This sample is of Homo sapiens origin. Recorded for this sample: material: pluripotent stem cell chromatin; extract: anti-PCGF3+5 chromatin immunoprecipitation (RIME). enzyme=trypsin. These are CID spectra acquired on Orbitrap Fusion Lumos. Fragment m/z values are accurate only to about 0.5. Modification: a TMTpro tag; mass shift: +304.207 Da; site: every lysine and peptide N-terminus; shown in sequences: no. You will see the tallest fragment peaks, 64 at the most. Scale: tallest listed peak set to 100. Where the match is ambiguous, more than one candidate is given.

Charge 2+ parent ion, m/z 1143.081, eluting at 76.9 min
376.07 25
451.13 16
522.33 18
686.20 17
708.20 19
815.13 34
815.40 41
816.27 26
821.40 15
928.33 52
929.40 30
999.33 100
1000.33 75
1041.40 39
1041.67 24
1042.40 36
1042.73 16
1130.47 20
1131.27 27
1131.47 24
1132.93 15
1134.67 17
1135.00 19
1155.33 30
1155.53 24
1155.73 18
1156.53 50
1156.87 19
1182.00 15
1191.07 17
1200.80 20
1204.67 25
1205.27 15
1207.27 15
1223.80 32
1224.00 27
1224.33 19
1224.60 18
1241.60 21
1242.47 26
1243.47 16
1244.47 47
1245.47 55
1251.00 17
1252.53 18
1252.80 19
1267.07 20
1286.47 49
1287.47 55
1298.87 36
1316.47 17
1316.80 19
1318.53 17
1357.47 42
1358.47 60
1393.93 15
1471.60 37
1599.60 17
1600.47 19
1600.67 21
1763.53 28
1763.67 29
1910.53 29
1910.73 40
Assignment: AFYEILNMPNLNEEQR (probable, 90%)
PTMs: only the fixed ones
Share of listed intensity explained: 35%
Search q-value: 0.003
Species: Staphylococcus aureus
Peak assignments:
b1: 376.07
b3: 686.20
b4: 815.40
b4+i: 816.27
b5: 928.33
b5+i: 929.40
y8: 999.33
y8+i: 1000.33
b6: 1041.40
y9: 1130.47
b7: 1155.33
y10: 1244.47
b8: 1286.47
y11: 1357.47
y13: 1599.60
y13+i: 1600.47